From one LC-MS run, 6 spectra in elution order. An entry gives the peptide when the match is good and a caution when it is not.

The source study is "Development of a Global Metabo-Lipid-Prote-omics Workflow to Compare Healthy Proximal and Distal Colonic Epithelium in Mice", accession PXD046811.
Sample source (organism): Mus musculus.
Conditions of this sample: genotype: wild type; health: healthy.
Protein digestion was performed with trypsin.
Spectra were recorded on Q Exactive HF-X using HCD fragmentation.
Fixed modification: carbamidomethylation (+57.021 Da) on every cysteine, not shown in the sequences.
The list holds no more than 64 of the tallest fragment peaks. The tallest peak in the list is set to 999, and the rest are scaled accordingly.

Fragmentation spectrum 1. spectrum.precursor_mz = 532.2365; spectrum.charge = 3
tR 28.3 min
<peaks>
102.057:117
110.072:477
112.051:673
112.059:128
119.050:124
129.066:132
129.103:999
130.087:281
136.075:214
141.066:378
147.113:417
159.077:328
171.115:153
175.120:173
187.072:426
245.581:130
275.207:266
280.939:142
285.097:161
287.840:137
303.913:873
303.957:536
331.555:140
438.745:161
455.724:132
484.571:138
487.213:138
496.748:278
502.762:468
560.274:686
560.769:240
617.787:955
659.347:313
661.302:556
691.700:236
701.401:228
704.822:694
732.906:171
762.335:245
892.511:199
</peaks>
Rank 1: ADSSN(deam)DEAVADTSRR (98%)
Mass error: +0.6 ppm
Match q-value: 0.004
Organism: Mus musculus
Labelled peaks:
175.120  y1+
502.762  y9++
560.274  y10++
617.787  y11++
661.302  y12++
704.822  y13++
762.335  y14++
187.072  b2+
159.077  a2+
102.057  immonium E

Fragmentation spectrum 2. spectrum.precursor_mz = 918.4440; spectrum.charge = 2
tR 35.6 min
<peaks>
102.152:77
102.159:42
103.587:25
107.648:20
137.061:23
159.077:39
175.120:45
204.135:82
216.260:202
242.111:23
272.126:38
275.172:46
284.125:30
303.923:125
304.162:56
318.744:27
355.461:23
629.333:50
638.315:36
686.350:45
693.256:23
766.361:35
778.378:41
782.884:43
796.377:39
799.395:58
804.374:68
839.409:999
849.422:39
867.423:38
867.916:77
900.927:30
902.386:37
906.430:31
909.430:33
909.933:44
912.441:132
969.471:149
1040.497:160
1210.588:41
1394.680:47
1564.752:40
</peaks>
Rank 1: TGP(ox)P(ox)GPSGIAGP(ox)P(ox)GP(ox)P(ox)GAAGK (75%)
Labelled peaks:
204.135  y2+
275.172  y3+
629.333  y7+
686.350  y8+
799.395  y9+
912.441  y10+
969.471  y11+
1040.497  y12+
1210.588  y14+
1394.680  y16+
1564.752  y18+
782.884  y18++
839.409  y19++
867.916  y20++
159.077  b2+
272.126  b3+
796.377  b9+
867.423  b10+
778.378  b9-H2O+
849.422  b10-H2O+
906.430  b11-H2O+
909.430  prec-H2O++
909.933  prec-NH3++
284.125  int(GP(ox)P(ox))

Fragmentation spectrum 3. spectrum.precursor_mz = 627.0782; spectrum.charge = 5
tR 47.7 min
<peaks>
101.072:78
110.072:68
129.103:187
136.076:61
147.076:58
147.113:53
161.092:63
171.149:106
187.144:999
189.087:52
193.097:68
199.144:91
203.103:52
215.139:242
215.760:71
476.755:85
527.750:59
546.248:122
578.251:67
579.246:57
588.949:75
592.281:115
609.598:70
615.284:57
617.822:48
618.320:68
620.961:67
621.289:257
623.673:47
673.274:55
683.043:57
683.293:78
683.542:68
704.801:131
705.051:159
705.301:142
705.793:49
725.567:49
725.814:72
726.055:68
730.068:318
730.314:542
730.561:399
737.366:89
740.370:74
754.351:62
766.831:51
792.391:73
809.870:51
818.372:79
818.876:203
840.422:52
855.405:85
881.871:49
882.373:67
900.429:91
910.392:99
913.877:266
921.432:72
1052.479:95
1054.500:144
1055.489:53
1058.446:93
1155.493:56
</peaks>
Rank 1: TLTSGGHAEHEGKPYCNHPCYS(-h2o)AM(ox)FGPK (30%); else TLTSGGHAEHEGKPYCNHPCYS(-h2o)AMFGP(ox)K (5%)
The fragments leave the site open.
Labelled peaks (best match):
147.113  y1+
1058.446  y9+
1155.493  y10+
578.251  y10++
913.877  y15++
910.392  y24+++
215.139  b2+
129.103  y1-H2O+
187.144  a2+
623.673  prec-NH3^5
110.072  immonium H
136.076  immonium Y

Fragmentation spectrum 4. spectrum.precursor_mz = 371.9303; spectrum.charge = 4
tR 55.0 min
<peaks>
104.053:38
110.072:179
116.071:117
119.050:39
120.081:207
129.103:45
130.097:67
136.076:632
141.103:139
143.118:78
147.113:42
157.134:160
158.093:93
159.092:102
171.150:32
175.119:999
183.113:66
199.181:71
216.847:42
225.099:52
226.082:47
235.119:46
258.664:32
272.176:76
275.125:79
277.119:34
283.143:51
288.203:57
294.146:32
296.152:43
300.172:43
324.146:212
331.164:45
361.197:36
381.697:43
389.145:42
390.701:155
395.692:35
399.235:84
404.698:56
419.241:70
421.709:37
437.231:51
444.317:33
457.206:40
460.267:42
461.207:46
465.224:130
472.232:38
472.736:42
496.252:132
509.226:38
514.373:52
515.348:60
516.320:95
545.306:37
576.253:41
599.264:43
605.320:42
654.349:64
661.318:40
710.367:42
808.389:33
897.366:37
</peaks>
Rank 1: IWHHSFYN(-nh3)ELR (45%)
Labelled peaks:
175.119  y1+
288.203  y2+
300.172  b2+
437.231  b3+
661.318  b5+
331.164  b5++
808.389  b6+
404.698  b6++
599.264  b9++
158.093  y1-NH3+
399.235  y3-H2O+
496.252  y4-H2O+
395.692  b6-H2O++
272.176  a2+
225.099  int(HS)
275.125  int(HH)
296.152  int(WH-CO)
324.146  int(WH)
461.207  int(WHH)
509.226  int(HHSF)
110.072  immonium H
120.081  immonium F
136.076  immonium Y
159.092  immonium W

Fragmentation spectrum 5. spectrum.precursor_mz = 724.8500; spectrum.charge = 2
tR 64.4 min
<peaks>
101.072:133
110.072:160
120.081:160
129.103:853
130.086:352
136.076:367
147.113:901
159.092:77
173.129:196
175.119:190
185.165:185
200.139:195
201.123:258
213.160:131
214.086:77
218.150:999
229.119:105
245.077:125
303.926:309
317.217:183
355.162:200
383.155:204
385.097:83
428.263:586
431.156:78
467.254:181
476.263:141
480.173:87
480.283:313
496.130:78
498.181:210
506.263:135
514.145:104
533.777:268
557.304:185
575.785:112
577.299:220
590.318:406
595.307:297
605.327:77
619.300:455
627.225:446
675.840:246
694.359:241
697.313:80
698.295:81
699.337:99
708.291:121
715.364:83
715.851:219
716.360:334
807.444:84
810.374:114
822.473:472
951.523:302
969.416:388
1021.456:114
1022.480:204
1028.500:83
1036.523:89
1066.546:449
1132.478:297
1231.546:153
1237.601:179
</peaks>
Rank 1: N(-nh3)GDLDEVKDYVAK (70%)
Labelled peaks:
147.113  y1+
218.150  y2+
317.217  y3+
480.283  y4+
595.307  y5+
822.473  y7+
951.523  y8+
476.263  y8++
1066.546  y9+
533.777  y9++
590.318  y10++
383.155  b4+
498.181  b5+
627.225  b6+
969.416  b9+
1132.478  b10+
1231.546  b11+
129.103  y1-H2O+
130.086  y1-NH3+
200.139  y2-H2O+
201.123  y2-NH3+
577.299  y5-H2O+
467.254  y8-H2O++
480.173  b5-H2O+
708.291  b7-H2O+
355.162  a4+
715.851  prec-H2O++
229.119  int(DL)
245.077  int(DE)
506.263  int(VKDY)
136.076  immonium Y

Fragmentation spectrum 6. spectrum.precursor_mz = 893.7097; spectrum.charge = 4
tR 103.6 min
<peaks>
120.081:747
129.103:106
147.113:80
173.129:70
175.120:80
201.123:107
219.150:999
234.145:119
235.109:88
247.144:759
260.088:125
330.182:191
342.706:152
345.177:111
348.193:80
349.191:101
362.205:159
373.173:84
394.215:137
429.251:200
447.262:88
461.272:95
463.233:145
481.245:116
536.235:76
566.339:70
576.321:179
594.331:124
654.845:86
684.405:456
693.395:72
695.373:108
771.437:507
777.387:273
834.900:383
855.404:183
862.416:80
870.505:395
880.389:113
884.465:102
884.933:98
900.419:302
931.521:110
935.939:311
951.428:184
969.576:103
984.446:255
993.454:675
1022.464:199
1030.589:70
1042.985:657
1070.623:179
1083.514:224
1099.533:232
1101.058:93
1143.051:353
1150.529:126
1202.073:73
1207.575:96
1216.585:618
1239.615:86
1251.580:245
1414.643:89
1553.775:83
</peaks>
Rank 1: QQTPDKPSPNMFYIDPEKGDIVTVVSPALLDR via the M+1 peak (30%); else QQTPDKPSPN(deam)MFYIDPEKGDIVTVVSPALLDR (20%)
The extra dalton could be deamidation or an isotope peak.
Labelled peaks (best match):
175.120  y1+
684.405  y6+
342.706  y6++
771.437  y7+
870.505  y8+
969.576  y9+
1070.623  y10+
777.387  b7-H2O+
481.245  b9-H2O++
330.182  a3+
120.081  immonium F